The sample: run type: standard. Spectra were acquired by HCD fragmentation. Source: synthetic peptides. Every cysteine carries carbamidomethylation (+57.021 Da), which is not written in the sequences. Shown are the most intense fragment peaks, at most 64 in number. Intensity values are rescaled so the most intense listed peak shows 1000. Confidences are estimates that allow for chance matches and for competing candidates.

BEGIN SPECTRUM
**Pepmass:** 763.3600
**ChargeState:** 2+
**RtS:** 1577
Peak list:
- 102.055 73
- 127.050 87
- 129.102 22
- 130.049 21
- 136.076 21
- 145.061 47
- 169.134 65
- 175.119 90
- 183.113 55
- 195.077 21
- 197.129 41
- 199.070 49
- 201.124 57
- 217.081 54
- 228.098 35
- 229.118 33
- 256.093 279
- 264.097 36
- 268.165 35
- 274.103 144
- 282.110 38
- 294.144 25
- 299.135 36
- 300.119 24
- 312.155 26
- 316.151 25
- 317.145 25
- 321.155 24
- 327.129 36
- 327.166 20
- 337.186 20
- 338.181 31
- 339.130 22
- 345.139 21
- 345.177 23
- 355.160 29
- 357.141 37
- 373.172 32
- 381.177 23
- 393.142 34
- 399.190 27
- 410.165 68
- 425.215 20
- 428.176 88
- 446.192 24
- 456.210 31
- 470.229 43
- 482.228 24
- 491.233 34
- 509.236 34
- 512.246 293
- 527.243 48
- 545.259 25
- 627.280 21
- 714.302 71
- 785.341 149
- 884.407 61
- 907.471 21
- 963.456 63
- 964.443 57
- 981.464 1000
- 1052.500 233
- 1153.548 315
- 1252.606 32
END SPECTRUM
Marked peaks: y1+ +R (175.12), y2+ +Y (338.18), y3+ +S (425.22), y4+ +S (512.25), y5+ +D (627.28), y6+ +S (714.30), y7+ +A (785.34), y8+ +V (884.41), y9+ +P (981.46), y9++ (491.23), y10+ +A (1052.50), y11+ +T (1153.55), y12+ +V (1252.61), b2+ +GS (145.06), b3+ +E (274.10), b4+ +V (373.17), b6+ +TA (545.26), y2-NH3+ (321.16), y9-H2O+ (963.46), y9-NH3+ (964.44), y9-H2O++ (482.23), b2-H2O+ (127.05), b3-H2O+ (256.09), b4-H2O+ (355.16), b5-H2O+ (456.21), b6-H2O+ (527.24), a4+ (345.18), int(PV-CO) (169.13), int(VT-H2O) (183.11), int(PV) (197.13), int(SE-H2O) (199.07), int(VT) (201.12), int(SE) (217.08), int(EV) (229.12), int(APV) (268.17), int(SEV) (316.15), imm. E (102.06), imm. Y (136.08)
Best match: GSEVTAPVASDSSYR
Confidence: 99%
Modifications: none | Matched intensity: 82%